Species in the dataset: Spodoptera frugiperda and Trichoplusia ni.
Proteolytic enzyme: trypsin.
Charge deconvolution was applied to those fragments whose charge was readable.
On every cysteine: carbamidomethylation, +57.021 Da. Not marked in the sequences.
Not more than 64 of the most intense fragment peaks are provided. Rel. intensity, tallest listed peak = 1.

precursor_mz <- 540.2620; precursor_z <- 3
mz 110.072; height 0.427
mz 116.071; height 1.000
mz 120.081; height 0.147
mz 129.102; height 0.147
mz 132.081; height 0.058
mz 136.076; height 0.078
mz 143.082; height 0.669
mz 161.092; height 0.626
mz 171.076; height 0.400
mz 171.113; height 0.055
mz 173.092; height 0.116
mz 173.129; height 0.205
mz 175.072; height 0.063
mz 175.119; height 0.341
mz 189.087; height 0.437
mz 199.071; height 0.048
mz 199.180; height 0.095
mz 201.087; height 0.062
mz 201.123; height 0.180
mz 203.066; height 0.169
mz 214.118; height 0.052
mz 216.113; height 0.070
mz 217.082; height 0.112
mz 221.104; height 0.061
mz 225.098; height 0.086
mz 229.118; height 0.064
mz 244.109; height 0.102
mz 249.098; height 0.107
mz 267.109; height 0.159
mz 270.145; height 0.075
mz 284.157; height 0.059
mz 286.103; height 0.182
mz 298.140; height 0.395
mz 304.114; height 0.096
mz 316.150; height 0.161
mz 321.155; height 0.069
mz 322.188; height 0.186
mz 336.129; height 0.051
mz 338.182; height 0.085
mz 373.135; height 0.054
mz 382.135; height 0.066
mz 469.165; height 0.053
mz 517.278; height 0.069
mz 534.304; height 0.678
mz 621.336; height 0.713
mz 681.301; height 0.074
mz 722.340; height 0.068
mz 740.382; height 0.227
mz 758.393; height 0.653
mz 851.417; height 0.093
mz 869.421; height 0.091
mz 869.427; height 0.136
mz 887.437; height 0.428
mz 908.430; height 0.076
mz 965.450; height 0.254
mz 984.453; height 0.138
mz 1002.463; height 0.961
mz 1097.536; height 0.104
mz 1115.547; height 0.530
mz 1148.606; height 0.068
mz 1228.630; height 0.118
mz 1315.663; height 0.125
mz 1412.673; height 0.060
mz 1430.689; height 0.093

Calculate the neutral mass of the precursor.
From (m/z − 1.00728) × 3 we get 1617.764 Da.

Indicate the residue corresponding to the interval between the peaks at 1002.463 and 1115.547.
Measured gap 113.084 versus residue mass 113.084: a match to leucine or isoleucine (L/I).

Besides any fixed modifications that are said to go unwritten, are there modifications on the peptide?
No reportable modification.

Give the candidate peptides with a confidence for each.
  STDSLIDEHSPVYR, probability 0.99

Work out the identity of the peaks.
y1	175.119
y2	338.182
y4	534.304
y5	621.336
y6	758.393
y7	887.437
y8	1002.463
y9	1115.547
y10	1228.630
y11	1315.663
y12	1430.689
b2	189.087
b3	304.114
y2-NH3	321.155
y4-NH3	517.278
y6-H2O	740.382
y7-H2O	869.427
y8-H2O	984.453
y9-H2O	1097.536
y12-H2O	1412.673
b2-H2O	171.076
b3-H2O	286.103
b4-H2O	373.135
a2	161.092
internal SL-CO	173.129
internal DS-CO	175.072
internal TD-H2O	199.071
internal SL	201.123
internal DS	203.066
internal TD	217.082
internal HS	225.098
internal ID	229.118
internal EH-H2O	249.098
internal EH	267.109
internal DSL-H2O	298.140
internal DSL	316.150
internal DEH	382.135
internal DEHS	469.165
H immonium	110.072
Y immonium	136.076

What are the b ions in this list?
b2 and b3.

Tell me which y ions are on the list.
y1, y2, y4, y5, y6, y7, y8, y9, y10, y11 and y12.

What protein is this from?
dynamin GTPase (LOC118263432, A0A9R0EG56, Spodoptera frugiperda), residues 514 to 527; number of other genes with the same peptide: 1.

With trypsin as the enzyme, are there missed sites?
The peptide contains none.